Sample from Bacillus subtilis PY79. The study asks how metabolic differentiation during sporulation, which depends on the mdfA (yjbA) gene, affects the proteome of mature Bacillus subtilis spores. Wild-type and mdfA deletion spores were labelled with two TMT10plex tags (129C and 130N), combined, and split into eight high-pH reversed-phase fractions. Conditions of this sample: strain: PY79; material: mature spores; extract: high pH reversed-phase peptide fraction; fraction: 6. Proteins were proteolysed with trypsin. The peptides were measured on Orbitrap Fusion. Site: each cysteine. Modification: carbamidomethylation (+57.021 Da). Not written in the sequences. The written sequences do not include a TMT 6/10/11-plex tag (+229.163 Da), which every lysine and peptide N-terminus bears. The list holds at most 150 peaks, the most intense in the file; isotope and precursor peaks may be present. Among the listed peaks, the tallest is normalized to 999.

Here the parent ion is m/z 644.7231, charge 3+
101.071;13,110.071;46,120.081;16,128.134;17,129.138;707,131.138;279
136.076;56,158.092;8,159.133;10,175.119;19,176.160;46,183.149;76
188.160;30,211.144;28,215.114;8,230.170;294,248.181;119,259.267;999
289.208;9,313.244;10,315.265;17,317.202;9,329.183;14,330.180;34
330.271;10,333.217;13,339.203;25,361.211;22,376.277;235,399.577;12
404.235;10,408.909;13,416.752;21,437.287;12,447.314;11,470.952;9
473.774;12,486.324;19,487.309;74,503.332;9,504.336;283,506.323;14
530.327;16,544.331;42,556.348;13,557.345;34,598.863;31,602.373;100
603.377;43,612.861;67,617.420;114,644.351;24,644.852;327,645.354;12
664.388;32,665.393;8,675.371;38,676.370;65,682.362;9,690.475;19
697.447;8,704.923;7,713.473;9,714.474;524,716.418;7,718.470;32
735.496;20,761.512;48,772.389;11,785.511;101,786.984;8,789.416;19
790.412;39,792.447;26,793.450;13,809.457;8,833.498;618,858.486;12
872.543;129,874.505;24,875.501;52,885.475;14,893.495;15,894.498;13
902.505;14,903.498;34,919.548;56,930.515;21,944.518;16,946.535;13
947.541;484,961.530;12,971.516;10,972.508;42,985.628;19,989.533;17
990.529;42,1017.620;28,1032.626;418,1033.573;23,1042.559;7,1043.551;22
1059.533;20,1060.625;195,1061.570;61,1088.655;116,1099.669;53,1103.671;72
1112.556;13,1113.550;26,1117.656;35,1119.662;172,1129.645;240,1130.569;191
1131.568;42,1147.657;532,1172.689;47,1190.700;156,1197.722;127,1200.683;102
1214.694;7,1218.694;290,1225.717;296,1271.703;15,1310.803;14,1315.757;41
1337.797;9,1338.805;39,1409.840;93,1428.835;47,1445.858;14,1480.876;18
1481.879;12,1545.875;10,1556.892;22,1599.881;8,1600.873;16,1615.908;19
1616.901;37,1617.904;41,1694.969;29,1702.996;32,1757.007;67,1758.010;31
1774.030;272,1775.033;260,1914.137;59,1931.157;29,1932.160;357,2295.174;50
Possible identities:
1) MKDNISAPIQK (0.99)
Elemental formula: C77[13C]12H153N18[15N]3O23S | Calculated monoisotopic mass: 1931.1483 Da | Precursor error: -0.4 ppm | Explained intensity: 56% | Protein: D-alanyl-D-alanine carboxypeptidase DacF (dacF, P38422) | Residues: 332-342 | Species: Bacillus subtilis | Precursor neutral mass: 1931.147 Da
Fragment matches: 101.071 -> imm(Q), 128.134 -> reporter, 129.138 -> reporter, 131.138 -> reporter, 183.149 -> int PI-CO, 211.144 -> int PI, 230.170 -> intact tag, 333.217 -> a1, 339.203 -> int PIQ, 361.211 -> b1, 376.277 -> y1, 486.324 -> y2-H2O, 487.309 -> y2-NH3, 504.336 -> y2, 617.420 -> y3, 690.475 -> a2, 697.447 -> y4-NH3, 714.474 -> y4, 718.470 -> b2, 785.511 -> y5, 833.498 -> b3, 872.543 -> y6, 919.548 -> a4, 930.515 -> b4-NH3, 947.541 -> b4, 985.628 -> y7, 1032.626 -> a5, 1060.625 -> b5, 1099.669 -> y8, 1119.662 -> a6, 1129.645 -> b6-H2O, 1147.657 -> b6, 1190.700 -> a7, 1200.683 -> b7-H2O, 1214.694 -> y9, 1218.694 -> b7, 1315.757 -> b8, 1428.835 -> b9, 1556.892 -> b10, 1932.160 -> prec